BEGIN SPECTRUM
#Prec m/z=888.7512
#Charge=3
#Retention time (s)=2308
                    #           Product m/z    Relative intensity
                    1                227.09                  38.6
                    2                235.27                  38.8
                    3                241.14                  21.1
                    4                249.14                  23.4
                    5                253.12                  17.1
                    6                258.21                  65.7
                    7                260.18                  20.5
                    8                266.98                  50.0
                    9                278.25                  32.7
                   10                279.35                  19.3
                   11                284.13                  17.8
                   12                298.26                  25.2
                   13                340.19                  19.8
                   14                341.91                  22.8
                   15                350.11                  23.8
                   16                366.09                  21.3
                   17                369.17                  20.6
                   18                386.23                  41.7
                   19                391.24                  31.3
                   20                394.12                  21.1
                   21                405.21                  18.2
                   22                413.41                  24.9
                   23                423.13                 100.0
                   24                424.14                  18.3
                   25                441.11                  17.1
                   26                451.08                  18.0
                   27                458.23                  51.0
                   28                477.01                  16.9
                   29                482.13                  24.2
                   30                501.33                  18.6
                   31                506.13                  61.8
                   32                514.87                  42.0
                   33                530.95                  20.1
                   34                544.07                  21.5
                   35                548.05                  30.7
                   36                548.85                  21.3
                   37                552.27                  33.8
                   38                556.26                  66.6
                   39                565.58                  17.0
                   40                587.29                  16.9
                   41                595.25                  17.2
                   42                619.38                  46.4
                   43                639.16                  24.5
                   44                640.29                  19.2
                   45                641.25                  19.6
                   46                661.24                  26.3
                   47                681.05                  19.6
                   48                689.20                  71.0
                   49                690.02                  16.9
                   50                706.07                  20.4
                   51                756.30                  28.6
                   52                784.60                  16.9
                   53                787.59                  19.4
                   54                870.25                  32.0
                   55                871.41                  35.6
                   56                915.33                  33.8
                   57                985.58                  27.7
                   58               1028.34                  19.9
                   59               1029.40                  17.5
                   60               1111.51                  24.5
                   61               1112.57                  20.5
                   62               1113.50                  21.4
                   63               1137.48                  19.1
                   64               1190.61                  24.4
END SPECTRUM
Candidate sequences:
1) WVHEHPEITVC[Carbamidomethyl]YQNDHIDLMK: 99%
PTMs: carbamidomethylation on C11
Elemental formula: C118H174N32O35S2
Cleavages seen: 15 of 20
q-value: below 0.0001
Organism: Bacillus subtilis
Measured neutral mass: 2663.232 Da
Residues whose order the peaks leave open: W1-H3, P6-E7, V10-C11, M20-K21
Identified fragments: y2 +MK 278.25 | y3 +L 391.24 | y4 +D 506.13 | y5 +I 619.38 | y6 +H 756.30 | y7 +D 871.41 | y8 +N 985.58 | y9 +Q 1113.50 | y10++ +Y 639.16 | b3 +WVH 423.13 | b4 +E 552.27 | b5 +H 689.20 | b7 +PE 915.33 | b7++ 458.23 | b8 +I 1028.34 | b8++ 514.87 | b9++ +T 565.58 | b18++ 1137.48 | y2-H2O 260.18 | b3-H2O 405.21 | b9-H2O 1111.51 | a2 258.21 | b3 isotope 424.14 | b5 isotope 690.02 | b9-H2O isotope 1112.57

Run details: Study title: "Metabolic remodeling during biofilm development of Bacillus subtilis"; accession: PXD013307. Sample organism: Bacillus subtilis subsp. subtilis NCIB 3610 = ATCC 6051 = DSM 10. The sample: strain: NCIB 3610; material: pellicle biofilm cells; time: 28 h. Cleaved with trypsin. How were the ions fragmented? By HCD. Low-resolution MS/MS; allow 0.5 m/z on fragment masses.